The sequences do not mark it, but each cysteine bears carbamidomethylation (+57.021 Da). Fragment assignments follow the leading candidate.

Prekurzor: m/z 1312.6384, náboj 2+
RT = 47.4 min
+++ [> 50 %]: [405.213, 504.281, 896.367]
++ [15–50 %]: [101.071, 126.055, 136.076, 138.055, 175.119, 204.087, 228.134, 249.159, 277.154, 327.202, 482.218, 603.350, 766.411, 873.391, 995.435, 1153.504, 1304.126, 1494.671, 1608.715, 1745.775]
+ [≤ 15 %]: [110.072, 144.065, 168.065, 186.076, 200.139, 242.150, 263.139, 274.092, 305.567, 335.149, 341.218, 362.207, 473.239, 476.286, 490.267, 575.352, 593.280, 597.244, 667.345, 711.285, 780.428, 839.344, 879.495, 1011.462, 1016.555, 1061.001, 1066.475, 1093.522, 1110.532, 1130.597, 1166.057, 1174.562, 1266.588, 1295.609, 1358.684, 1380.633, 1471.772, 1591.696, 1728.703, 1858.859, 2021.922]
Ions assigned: Q immonium at 101.07, H immonium at 110.07, Y immonium at 136.08, y(1)+ at 175.12, int. QV-CO at 200.14, int. QV at 228.13, int. IQ at 242.15, a(2)+ at 249.16, int. VY at 263.14, b(2)+ at 277.15, int. QVV at 327.20, y(2)+ at 335.15, int. IQV at 341.22, int. VVY at 362.21, b(3)+ at 405.21, a(4)+ at 476.29, y(3)+ at 482.22, int. QVVY at 490.27, b(4)+ at 504.28, a(5)+ at 575.35, y(4)+ at 597.24, b(5)+ at 603.35, y(5)+ at 711.29, b(6)+ at 766.41, y(6)+ at 839.34, y(15)++ at 873.39, b(7)+ at 879.50, y(7)+ at 896.37, y(8)+ at 995.44, y(17)++ at 1011.46, b(8)+ at 1016.56, y(18)++ at 1061.00, y(9)+ at 1066.48, y(19)++ at 1110.53, b(9)+ at 1130.60, y(10)+ at 1153.50, y(20)-NH3++ at 1166.06, y(20)++ at 1174.56, y(11)+ at 1266.59, precursor-NH3++ at 1304.13, b(11)+ at 1358.68, y(12)+ at 1380.63, b(12)+ at 1471.77, y(13)+ at 1494.67, y(14)-NH3+ at 1591.70, y(14)+ at 1608.72, y(15)+ at 1745.78, y(16)+ at 1858.86, y(17)+ at 2021.92
Shortlist:
1. YIQVVYLHNNNISAVGQNDFCR, probability 0.99
Modifications: only the fixed ones | Theoretical neutral mass: 2623.2602 Da | Mass error: +0.8 ppm | Explained intensity: 83% | From protein: Decorin (Dcn, P28654) | Organism: Mus musculus | Precursor neutral mass: 2623.262 Da

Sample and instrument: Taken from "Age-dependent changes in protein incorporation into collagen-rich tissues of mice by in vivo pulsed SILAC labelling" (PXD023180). The sample originates from Mus musculus. Experimental condition: treatment: pulsed SILAC heavy lysine diet. Enzymatic digestion was performed using trypsin. Tandem mass spectra were obtained by HCD.